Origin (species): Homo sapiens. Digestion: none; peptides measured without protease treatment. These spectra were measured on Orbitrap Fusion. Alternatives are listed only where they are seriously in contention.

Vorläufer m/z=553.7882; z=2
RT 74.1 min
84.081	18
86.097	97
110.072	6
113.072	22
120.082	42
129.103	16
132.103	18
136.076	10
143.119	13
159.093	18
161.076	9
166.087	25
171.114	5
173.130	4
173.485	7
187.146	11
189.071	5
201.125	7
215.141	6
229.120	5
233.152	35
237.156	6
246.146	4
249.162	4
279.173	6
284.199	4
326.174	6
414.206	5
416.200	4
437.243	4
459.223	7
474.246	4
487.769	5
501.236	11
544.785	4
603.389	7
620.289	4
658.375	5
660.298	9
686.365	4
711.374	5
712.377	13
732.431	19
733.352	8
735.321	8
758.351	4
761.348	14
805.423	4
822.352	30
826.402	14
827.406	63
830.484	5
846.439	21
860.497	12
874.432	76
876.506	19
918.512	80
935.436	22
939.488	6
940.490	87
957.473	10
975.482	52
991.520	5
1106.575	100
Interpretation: GMWERTLTI
Estimated probability: 0.80
Not ruled out: GMWERTITI - 0.20
The I/L forms fit the peaks equally well.
Precursor neutral mass: 1105.562 Da
Fragment ions for the leading candidate:
* 86.097 = Imm-L/I
* 132.103 = y1
* 159.093 = Imm-W
* 161.076 = a2
* 189.071 = b2
* 215.141 = y2-H2O
* 233.152 = y2
* 544.785 = precursor-H2O 2+
* 603.389 = y5
* 660.298 = b5
* 732.431 = y6
* 733.352 = a6
* 761.348 = b6
* 846.439 = a7
* 874.432 = b7
* 918.512 = y7
* 957.473 = b8-H2O
* 975.482 = b8
* 1106.575 = precursor
Further peaks fit a co-eluting peptide: GLISDGFHM[Oxidation]L/2 at m/z 553.27, with b2 171.114, b3 284.199, y3 416.200, y5 620.289, y6 735.321, y7 822.352, y8 935.436